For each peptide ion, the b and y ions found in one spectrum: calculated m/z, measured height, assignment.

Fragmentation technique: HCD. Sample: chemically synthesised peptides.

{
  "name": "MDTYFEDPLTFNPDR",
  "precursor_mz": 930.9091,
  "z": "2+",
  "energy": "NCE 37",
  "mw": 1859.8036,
  "mz": [175.119, 247.075, 348.122, 387.199, 501.242, 648.310, 749.358, 862.442, 959.495, 1074.521, 1203.564, 1350.632],
  "height": [300, 310, 300, 160, 80, 90, 160, 40, 1000, 90, 100, 110],
  "annotation": ["y1", "b2", "b3", "y3", "y4", "y5", "y6", "y7", "y8", "y9", "y10", "y11"]
}

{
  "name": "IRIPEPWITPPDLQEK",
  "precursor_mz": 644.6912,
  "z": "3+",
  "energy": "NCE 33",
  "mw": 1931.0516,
  "mz": [147.113, 270.192, 276.155, 305.190, 353.716, 365.193, 383.277, 404.214, 413.719, 446.756, 464.243, 480.329, 503.298, 517.298, 553.821, 609.372, 632.325, 706.425, 729.378, 826.430, 892.504, 927.478, 1005.588, 1040.562, 1106.636, 1226.642],
  "height": [30, 50, 20, 20, 110, 70, 90, 40, 600, 200, 60, 10, 80, 110, 130, 470, 50, 160, 410, 1000, 740, 400, 170, 80, 90, 10],
  "annotation": ["y1", "b2", "y2", "b5++", "b6++", "y6++", "b3", "y3", "y7++", "b7++", "y8++", "b4", "b8++", "y4", "b9++", "b5", "y5", "b6", "y6", "y7", "b7", "y8", "b8", "y9", "b9", "y10"]
}

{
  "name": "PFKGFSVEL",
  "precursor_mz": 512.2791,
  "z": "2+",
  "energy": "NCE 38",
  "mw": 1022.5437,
  "mz": [132.102, 245.128, 261.145, 332.676, 360.213, 430.245, 577.313, 664.345, 763.414, 779.430, 892.456, 926.498],
  "height": [1000, 281, 62, 47, 31, 109, 156, 250, 188, 109, 47, 47],
  "annotation": ["y1", "b2", "y2", "b6++", "y3", "b4", "b5", "b6", "b7", "y7", "b8", "y8"]
}

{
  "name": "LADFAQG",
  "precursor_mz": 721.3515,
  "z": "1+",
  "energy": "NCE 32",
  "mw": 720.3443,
  "mz": [185.128, 204.098, 275.135, 300.155, 422.203, 447.224, 518.261, 646.320],
  "height": [250, 260, 100, 1000, 30, 210, 230, 30],
  "annotation": ["b2", "y2", "y3", "b3", "y4", "b4", "b5", "b6"]
}

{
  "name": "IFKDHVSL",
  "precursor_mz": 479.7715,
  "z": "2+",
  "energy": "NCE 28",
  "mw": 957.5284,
  "mz": [110.071, 132.102, 219.134, 261.160, 318.202, 321.174, 349.695, 370.708, 414.224, 423.229, 455.261, 504.282, 570.288, 641.341, 698.383, 740.409, 827.441, 845.452],
  "height": [70, 300, 520, 230, 40, 110, 60, 150, 280, 400, 100, 40, 130, 250, 1000, 330, 150, 880],
  "annotation": ["H immonium", "y1", "y2", "b2", "y3", "b5++", "y6++", "b6++", "b7++", "y7++", "y4", "b4", "y5", "b5", "y6", "b6", "b7", "y7"]
}

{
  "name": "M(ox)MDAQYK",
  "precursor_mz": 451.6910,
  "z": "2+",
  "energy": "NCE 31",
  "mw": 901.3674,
  "mz": [147.113, 279.083, 310.176, 394.110, 438.235, 465.147, 509.272, 593.206, 624.299, 755.339],
  "height": [310, 130, 450, 100, 70, 60, 360, 20, 1000, 160],
  "annotation": ["y1", "b2", "y2", "b3", "y3", "b4", "y4", "b5", "y5", "y6"]
}

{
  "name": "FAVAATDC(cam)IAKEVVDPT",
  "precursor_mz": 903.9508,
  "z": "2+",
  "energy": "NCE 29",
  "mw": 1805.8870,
  "mz": [120.066, 217.118, 219.113, 318.181, 332.145, 389.218, 460.255, 639.313, 676.330, 688.848, 787.420, 836.361, 858.457, 949.445, 1020.482, 1148.577, 1246.598, 1277.620, 1347.646, 1376.688, 1418.683, 1475.756, 1489.720, 1590.783],
  "height": [20, 1000, 240, 140, 220, 70, 50, 90, 30, 20, 40, 30, 50, 40, 50, 10, 20, 140, 50, 140, 40, 110, 20, 240],
  "annotation": ["y1", "y2", "b2", "b3", "y3", "b4", "b5", "b12++", "b7", "b13++", "y7", "b8", "y8", "b9", "b10", "b11", "y11", "b12", "y12", "b13", "y13", "b14", "y14", "b15"]
}

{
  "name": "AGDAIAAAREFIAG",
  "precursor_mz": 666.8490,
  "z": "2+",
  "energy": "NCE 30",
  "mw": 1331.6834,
  "mz": [129.066, 147.076, 244.093, 260.160, 315.130, 382.208, 399.217, 428.214, 453.246, 463.738, 499.251, 537.272, 570.288, 692.373, 763.410, 797.426, 834.447, 905.484, 926.469, 1018.568, 1073.537, 1089.605, 1186.621],
  "height": [40, 160, 400, 30, 640, 60, 10, 190, 20, 70, 90, 50, 30, 60, 190, 50, 400, 1000, 190, 240, 390, 50, 130],
  "annotation": ["b2", "y2", "b3", "y3", "b4", "y7++", "b9++", "b5", "y9++", "b10++", "b6", "b11++", "b7", "y6", "y7", "b9", "y8", "y9", "b10", "y10", "b11", "y11", "b12"]
}

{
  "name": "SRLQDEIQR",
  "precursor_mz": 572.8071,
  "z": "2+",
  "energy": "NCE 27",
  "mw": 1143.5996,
  "mz": [175.119, 244.140, 303.178, 357.224, 365.180, 416.262, 421.722, 451.241, 485.283, 485.751, 529.291, 545.304, 600.310, 660.331, 729.353, 788.390, 842.437, 901.474, 970.495],
  "height": [380, 110, 50, 40, 20, 250, 20, 30, 70, 20, 30, 900, 1000, 220, 370, 160, 260, 380, 320],
  "annotation": ["y1", "b2", "y2", "b3", "b6++", "y3", "b7++", "y7++", "b4", "b8++", "y8++", "y4", "b5", "y5", "b6", "y6", "b7", "y7", "b8"]
}

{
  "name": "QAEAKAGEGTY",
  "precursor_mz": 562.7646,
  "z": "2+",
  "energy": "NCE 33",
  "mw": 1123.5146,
  "mz": [182.081, 200.103, 283.129, 329.146, 472.228, 597.251, 725.346, 796.384, 842.400, 925.426, 943.448],
  "height": [680, 680, 170, 100, 120, 60, 210, 280, 80, 1000, 70],
  "annotation": ["y1", "b2", "y2", "b3", "b10++", "y6", "y7", "y8", "b9", "y9", "b10"]
}

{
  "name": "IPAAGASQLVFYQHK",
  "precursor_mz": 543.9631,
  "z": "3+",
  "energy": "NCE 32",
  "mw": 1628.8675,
  "mz": [147.113, 211.144, 282.181, 284.172, 288.150, 361.685, 411.219, 412.230, 481.277, 568.309, 575.294, 639.336, 674.854, 696.367, 710.373, 722.362, 758.899, 809.452, 821.430, 934.515, 1062.573, 1149.605, 1277.664, 1348.701],
  "height": [190, 130, 40, 340, 30, 140, 110, 120, 130, 50, 370, 40, 120, 670, 100, 1000, 150, 200, 570, 250, 50, 100, 60, 40],
  "annotation": ["y1", "b2", "b3", "y2", "y4++", "y5++", "y6++", "y3", "b6", "b7", "y4", "y11++", "y12++", "b8", "y13++", "y5", "y14++", "b9", "y6", "y7", "y8", "y9", "y11", "y12"]
}

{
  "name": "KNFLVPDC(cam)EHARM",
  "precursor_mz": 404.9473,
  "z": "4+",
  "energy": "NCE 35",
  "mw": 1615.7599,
  "mz": [150.058, 243.145, 257.631, 306.159, 339.141, 377.197, 390.214, 402.168, 459.681, 503.298, 508.208, 514.255, 643.298, 803.329, 918.356],
  "height": [302, 198, 70, 116, 267, 372, 302, 256, 442, 1000, 953, 547, 361, 477, 628],
  "annotation": ["y1", "b2", "y4++", "y2", "y8+++", "y3", "b3", "y6++", "y7++", "b4", "y8++", "y4", "y5", "y6", "y7"]
}

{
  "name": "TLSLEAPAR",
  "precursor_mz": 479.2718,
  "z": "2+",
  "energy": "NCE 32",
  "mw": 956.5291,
  "mz": [175.119, 215.139, 302.171, 343.209, 414.246, 415.255, 543.289, 544.298, 656.373, 743.405, 856.489],
  "height": [50, 250, 70, 90, 280, 40, 330, 60, 170, 1000, 10],
  "annotation": ["y1", "b2", "b3", "y3", "y4", "b4", "y5", "b5", "y6", "y7", "y8"]
}